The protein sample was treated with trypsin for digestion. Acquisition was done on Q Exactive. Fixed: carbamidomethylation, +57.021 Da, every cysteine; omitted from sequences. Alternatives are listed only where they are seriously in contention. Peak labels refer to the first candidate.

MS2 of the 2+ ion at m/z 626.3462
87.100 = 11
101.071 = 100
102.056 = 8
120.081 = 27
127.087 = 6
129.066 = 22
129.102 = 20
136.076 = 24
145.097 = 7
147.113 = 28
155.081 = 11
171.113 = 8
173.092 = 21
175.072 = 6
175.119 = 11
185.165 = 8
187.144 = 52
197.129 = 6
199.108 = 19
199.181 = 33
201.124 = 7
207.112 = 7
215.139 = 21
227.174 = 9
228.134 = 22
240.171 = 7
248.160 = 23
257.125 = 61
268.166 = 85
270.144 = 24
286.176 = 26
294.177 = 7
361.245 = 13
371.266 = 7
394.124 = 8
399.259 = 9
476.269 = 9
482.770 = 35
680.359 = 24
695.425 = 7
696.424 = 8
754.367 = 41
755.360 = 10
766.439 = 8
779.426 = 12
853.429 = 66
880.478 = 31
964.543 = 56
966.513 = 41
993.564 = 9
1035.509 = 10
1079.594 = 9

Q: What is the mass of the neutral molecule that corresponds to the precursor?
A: 1250.678 Da, where the mass equals 2 times (m/z − 1.00728).

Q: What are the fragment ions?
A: {"y1 +K": 147.113, "y2 +T": 248.160, "y3 +L": 361.245, "y4 +D": 476.269, "y6 +YD": 754.367, "y7 +V": 853.429, "y8 +I": 966.513, "y9 +L": 1079.594, "b2 +AT": 173.092, "b3 +L": 286.176, "b4 +I": 399.259, "y1-H2O": 129.102, "b2-H2O": 155.081, "b3-H2O": 268.166, "a2": 145.097, "a4": 371.266, "internal-YDD": 394.124, "Imm-Y": 136.076}

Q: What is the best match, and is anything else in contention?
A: ATLIVYDDLTK - high

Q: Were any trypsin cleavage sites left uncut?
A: It has none.